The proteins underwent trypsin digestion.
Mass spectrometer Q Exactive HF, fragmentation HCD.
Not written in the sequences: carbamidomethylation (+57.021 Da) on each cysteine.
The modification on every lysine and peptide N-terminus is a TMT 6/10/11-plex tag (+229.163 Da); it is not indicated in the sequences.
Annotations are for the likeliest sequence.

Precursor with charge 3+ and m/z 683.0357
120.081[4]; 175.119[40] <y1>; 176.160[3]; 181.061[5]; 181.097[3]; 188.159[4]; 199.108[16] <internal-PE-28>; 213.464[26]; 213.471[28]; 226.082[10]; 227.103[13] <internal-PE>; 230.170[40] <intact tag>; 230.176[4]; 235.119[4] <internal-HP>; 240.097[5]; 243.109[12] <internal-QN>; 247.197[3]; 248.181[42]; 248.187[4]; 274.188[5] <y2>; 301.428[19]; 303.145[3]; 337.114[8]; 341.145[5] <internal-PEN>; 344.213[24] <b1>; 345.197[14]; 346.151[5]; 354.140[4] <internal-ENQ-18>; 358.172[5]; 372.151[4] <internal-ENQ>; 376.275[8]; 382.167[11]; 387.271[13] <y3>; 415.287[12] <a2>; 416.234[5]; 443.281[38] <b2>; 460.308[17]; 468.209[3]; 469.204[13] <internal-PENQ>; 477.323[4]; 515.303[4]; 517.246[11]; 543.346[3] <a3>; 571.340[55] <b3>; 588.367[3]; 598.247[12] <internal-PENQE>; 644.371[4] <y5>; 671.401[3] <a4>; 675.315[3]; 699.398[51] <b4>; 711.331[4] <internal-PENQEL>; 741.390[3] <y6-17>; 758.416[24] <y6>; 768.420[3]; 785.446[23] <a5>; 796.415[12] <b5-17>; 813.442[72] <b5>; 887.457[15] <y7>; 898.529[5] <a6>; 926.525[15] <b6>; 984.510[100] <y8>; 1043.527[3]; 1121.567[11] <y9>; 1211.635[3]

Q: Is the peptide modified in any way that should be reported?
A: No, nothing to report.

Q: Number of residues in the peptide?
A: 15 residues long.

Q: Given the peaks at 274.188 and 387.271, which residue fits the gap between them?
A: That is a gap of 113.083, so it matches leucine or isoleucine (L/I) (residue mass 113.084).

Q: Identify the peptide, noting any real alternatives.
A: NVQQNIHPENQELVR [99%]

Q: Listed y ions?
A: y1, y2, y3, y5, y6, y7, y8 and y9.